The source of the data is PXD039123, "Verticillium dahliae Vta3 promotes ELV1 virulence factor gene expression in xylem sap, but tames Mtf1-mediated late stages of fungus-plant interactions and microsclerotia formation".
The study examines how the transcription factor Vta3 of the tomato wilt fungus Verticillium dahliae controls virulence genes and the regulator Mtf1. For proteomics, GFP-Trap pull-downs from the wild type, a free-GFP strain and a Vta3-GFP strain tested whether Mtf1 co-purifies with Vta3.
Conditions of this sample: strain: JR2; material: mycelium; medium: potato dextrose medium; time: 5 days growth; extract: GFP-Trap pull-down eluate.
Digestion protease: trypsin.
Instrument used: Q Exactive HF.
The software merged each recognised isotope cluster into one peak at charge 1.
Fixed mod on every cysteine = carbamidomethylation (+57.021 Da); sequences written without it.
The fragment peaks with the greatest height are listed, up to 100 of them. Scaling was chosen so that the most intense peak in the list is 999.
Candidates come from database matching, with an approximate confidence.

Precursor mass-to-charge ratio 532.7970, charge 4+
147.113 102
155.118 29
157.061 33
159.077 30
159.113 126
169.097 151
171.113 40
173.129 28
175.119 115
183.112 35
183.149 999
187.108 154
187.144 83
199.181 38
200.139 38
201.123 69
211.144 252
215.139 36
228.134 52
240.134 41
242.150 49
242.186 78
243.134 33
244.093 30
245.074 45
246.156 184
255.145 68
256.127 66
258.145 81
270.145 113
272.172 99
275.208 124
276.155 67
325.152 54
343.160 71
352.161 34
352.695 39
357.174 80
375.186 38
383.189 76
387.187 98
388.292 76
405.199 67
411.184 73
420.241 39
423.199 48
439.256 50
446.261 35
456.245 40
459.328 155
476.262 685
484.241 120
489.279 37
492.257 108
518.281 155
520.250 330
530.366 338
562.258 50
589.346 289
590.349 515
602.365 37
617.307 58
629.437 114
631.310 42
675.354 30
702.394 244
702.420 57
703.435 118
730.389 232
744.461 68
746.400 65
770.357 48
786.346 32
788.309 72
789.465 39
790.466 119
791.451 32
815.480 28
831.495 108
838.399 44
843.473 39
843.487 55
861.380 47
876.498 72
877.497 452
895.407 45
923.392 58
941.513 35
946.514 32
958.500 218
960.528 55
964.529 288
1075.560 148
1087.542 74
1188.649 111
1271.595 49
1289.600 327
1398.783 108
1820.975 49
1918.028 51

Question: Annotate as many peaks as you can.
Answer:
m/z 147.11: y1 +K
m/z 275.21: y2 +K
m/z 388.29: y3 +L
m/z 459.33: y4 +A
m/z 530.37: y5 +A
m/z 629.44: y6 +V
m/z 744.46: y7 +D
m/z 831.50: y8 +S
m/z 960.53: y9 +E
m/z 1075.56: y10 +D
m/z 1188.65: y11 +I
m/z 1398.78: y13 +PL
m/z 1820.98: y17
m/z 1918.03: y18 +P
m/z 211.14: b2 +PI
m/z 730.39: b7
m/z 183.15: a2
m/z 702.39: a7
m/z 242.15: internal VAA
m/z 352.16: internal VDH
m/z 357.17: internal DVAA
m/z 423.20: internal AVDH
m/z 439.26: internal PLID
m/z 520.25: internal PAVDH
m/z 617.31: internal PAVDHP

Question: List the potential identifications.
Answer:
1) PIPAVDHPLIDESDVAALKK (confident)

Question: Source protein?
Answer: Catalase-peroxidase (katG, A0A2J8CR15), residues 452 to 471.

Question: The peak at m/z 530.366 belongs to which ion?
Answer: You are looking at y5 at m/z 530.366, which corresponds to the last 5 residues (AALKK), charge 1+.

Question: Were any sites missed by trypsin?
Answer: Count: 1. Location: after K19.